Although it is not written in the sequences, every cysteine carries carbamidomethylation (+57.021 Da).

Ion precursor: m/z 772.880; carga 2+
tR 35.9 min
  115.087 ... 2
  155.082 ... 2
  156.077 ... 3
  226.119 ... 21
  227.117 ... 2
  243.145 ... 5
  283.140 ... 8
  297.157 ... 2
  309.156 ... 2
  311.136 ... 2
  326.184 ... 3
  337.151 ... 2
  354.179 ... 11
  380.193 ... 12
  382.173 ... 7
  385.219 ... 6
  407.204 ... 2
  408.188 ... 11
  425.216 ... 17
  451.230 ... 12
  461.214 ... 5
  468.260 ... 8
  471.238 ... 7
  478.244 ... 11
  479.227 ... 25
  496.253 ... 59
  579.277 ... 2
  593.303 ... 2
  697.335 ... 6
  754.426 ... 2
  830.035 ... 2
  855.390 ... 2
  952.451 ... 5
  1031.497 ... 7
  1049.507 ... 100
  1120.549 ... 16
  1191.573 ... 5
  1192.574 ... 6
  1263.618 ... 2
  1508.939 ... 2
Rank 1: GPQAAAPPASPEPFAH
Posterior probability: 99%
Modifications: none | Chemical formula: C70H101N19O21 | Bonds covered: 11 of 15 | Order not fixed by the main ion series: G1-P2, A9-S10, P11-E12, P13-F14
Peak labels: 1049.51 y10; 496.25 b6; 479.23 b6-NH3; 226.12 int. PQ; 425.22 b5; 1120.55 y11; 478.24 b6-H2O; 354.18 b4; 408.19 b5-NH3; 468.26 a6; 283.14 b3; 471.24 y4; 1031.50 y10-H2O; 697.34 y6; 1192.57 y12+i; 952.45 y9; 1191.57 y12; 156.08 y1; 326.18 a4; 297.16 int. PQA; 579.28 int. PPASPE; 855.39 y8; 593.30 b7; 155.08 b2; 407.20 b5-H2O; 337.15 b4-NH3; 227.12 y2

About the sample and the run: Sample: Homo sapiens. Precursor fragmentation: HCD.